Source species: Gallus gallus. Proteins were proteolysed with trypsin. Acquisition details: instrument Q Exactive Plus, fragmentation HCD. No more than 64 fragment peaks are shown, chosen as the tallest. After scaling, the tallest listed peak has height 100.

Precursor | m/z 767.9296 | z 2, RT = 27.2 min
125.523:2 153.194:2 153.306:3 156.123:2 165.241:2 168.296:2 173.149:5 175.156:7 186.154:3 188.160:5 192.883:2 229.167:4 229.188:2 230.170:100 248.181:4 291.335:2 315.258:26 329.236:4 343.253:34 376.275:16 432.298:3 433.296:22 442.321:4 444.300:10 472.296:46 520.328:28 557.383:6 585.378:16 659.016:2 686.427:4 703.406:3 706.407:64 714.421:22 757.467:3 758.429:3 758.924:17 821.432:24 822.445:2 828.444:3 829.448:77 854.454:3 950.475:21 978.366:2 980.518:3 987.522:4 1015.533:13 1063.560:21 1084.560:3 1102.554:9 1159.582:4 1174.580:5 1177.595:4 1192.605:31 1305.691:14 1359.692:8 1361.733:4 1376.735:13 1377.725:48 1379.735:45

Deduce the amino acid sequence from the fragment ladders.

Precursor record: m/z 767.9296 | charge 2+ | neutral mass 1533.845 Da.

y series from the C-terminal end, starting value H2O + H+ (19.018):
y1 376.275: +357.257 = K(+229.16)
y2 433.296: +57.021 = G
y3 520.328: +87.032 = S
y4 706.407: +186.079 = W
y5 821.432: +115.025 = D
y6 950.475: +129.043 = E
y7 1063.560: +113.085 = L/I
y8 1192.605: +129.045 = E
Last y ion to whole peptide (MH+): 342.25 = L/I with the terminal +229.16

b-ion ladder, read starting at the N-terminus, from a single proton (1.007):
b1 343.253: +342.246 = L/I with the terminal +229.16
b2 472.296: +129.043 = E
b3 585.378: +113.082 = L/I
b4 714.421: +129.043 = E
b5 829.448: +115.027 = D
b6 1015.533: +186.085 = W
b7 1102.554: +87.021 = S
b8 1159.582: +57.028 = G
Between the last b ion and the whole peptide (MH+ - H2O): 357.26 = K(+229.16)

Sequence matched: [TMT6plex]-IELEDWSGK[TMT6plex] (theoretical mass 1533.844 Da). Note that the steps do not separate L from I.

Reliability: 99%
Ions assigned: 376.275: y1 +K[TMT6plex], 433.296: y2 +G, 520.328: y3 +S, 706.407: y4 +W, 821.432: y5 +D, 950.475: y6 +E, 1063.560: y7 +L, 1192.605: y8 +E, 343.253: b1 +[TMT6plex]-I, 472.296: b2 +E, 585.378: b3 +L, 714.421: b4 +E, 829.448: b5 +D, 1015.533: b6 +W, 1102.554: b7 +S, 1159.582: b8 +G, 1174.580: y8-H2O, 315.258: a1, 444.300: a2, 557.383: a3, 686.427: a4, 758.924: precursor-H2O²⁺, 230.170: whole tag